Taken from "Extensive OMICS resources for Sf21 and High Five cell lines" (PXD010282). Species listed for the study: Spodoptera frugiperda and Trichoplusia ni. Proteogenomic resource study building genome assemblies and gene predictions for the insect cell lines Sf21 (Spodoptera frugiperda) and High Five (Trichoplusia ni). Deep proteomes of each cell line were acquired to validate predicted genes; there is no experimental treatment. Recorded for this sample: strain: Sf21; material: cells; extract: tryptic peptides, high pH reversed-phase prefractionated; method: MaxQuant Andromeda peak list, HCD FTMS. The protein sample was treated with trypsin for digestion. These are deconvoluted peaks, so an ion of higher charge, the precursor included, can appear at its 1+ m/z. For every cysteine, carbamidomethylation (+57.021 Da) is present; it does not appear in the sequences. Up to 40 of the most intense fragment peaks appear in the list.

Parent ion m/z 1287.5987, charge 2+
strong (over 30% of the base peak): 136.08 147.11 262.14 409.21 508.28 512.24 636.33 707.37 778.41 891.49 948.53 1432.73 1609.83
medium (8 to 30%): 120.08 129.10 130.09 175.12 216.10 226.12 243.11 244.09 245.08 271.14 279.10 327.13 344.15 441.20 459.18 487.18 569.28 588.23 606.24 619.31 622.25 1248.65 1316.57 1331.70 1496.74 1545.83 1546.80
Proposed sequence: YDTNQDEVLTM(+15.99)DEIIAAQVFDK (prob. 0.99)
Formula: C111H172N26O42S
Calculated monoisotopic mass: 2573.1843 Da
Precursor error: -0.6 ppm
Backbone bonds with an ion: 13 of 21
Protein match: Glucosidase 2 subunit beta (LOC118269710, A0A2H1VSG9)
Order not shown by the fragments: Y1-D2, T3-Q5, D6-V8, T10-M11, D12-I14
Assignments:
| m/z | ion |
|---|---|
| 778.41 | y7 |
| 409.21 | y3 |
| 707.37 | y6 |
| 891.49 | y8 |
| 508.28 | y4 |
| 262.14 | y2 |
| 136.08 | imm(Y) |
| 1432.73 | y13-CH4SO |
| 636.33 | y5 |
| 147.11 | y1 |
| 1609.83 | y14 |
| 279.10 | b2 |
| 129.10 | y1-H2O |
| 1496.74 | y13 |
| 120.08 | imm(F) |
| 243.11 | internal NQ |
| 619.31 | y5-NH3 |
| 271.14 | internal AAQ |
| 1248.65 | y11 |
| 130.09 | y1-NH3 |
| 216.10 | internal TN |
| 622.25 | b5 |
| 245.08 | internal DE |
| 459.18 | internal DTNQ |
| 487.18 | internal NQDE |
| 244.09 | internal QD |